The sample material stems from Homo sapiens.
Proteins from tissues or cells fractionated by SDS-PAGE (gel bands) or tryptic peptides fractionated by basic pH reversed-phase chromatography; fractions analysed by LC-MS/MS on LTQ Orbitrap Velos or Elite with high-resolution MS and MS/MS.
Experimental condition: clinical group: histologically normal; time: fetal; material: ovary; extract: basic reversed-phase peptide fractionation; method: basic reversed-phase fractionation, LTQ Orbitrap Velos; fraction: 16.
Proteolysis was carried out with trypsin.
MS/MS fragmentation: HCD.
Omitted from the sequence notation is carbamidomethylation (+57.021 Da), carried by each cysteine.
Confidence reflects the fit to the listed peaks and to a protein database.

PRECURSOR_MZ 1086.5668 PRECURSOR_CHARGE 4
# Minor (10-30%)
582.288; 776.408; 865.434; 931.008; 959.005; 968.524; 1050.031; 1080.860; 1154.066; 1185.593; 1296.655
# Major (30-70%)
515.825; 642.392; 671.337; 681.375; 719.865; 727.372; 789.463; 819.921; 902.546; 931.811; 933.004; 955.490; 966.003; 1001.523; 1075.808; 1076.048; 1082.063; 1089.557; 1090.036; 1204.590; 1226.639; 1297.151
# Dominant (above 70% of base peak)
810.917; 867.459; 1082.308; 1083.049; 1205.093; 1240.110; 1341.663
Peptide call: VVQREDVETGLDPLSLLATECTGGKTPDSEDKLFSPVIAR (0.90)
Mods: only the fixed ones | Formula: C187H308N50O66S | Calculated mass: 4342.2002 Da | Precursor mass error: +8.7 ppm | Matched intensity: 75% | Cleavages seen: 18 of 39 | Protein match: DENN domain-containing protein 4C (DENND4C, Q5VZ89) | Location: 1191-1230 | Species: Homo sapiens | Measured neutral mass: 4342.238 Da | Order not fixed by the main ion series: V1-D6, V7-E8, T9-L11, C21-T22, G23-D28, S29-D31, S35-R40
Annotated peaks: y9++ at 515.825, y6 at 642.392, b12++ at 671.337, y12++ at 681.375, b13++ at 719.865, b6 at 727.372, b14++ at 776.408, y7 at 789.463, b15-H2O++ at 810.917, b15++ at 819.921, b16-H2O++ at 867.459, y8 at 902.546, b17++ at 933.004, b8 at 955.490, y18++ at 959.005, b18++ at 968.524, y28+++ at 1001.523, p-H2O++++ at 1082.063, p-NH3++++ at 1082.308, y20++ at 1089.557, y21++ at 1154.066, b33+++ at 1185.593, y22++ at 1204.590, b22-H2O++ at 1205.093, b11 at 1226.639, y23++ at 1240.110, y24++ at 1296.655, y24++ isotope at 1297.151, b12 at 1341.663